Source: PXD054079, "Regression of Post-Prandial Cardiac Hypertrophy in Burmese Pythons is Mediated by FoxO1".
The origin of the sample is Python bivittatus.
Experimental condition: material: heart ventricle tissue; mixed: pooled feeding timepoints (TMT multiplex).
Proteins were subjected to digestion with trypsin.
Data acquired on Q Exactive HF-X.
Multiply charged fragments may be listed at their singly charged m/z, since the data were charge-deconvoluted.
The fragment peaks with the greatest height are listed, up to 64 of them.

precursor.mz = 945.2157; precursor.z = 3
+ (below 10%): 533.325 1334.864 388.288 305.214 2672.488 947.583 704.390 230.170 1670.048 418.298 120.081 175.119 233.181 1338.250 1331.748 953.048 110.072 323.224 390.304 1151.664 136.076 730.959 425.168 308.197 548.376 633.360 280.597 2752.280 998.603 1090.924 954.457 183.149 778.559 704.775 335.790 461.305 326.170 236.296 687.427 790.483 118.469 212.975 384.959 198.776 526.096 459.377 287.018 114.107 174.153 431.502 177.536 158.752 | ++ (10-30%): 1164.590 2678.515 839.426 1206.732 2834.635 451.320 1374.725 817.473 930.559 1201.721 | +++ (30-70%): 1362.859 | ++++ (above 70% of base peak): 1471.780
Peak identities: 1471.780 y12, 1362.859 b7, 1164.590 y9, 839.426 y6, 1374.725 y11, 817.473 b5, 930.559 b6, 533.325 b2, 1334.864 a7, 305.214 whole tag, 704.390 b4, 1670.048 b10, 418.298 b1, 120.081 immonium F, 175.119 y1, 390.304 a1, 308.197 internal PPI, 633.360 internal PPIPLD, 954.457 y7, 326.170 internal PLD
Peptide matches: {"(tmtpro)-LDGNLLK(tmtpro)PPIPLDLMLC(cam)FR": "very high, 99%"}
Calculated monoisotopic mass: 2832.6255 Da; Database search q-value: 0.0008; From protein: Prolargin isoform X1 (PRELP, A0A9F5ITW7); Taxon: Python bivittatus; Observed mass: 2832.625 Da; Order not fixed by the main ion series: G3-N4, P9-I10, P11-L12, L14-F18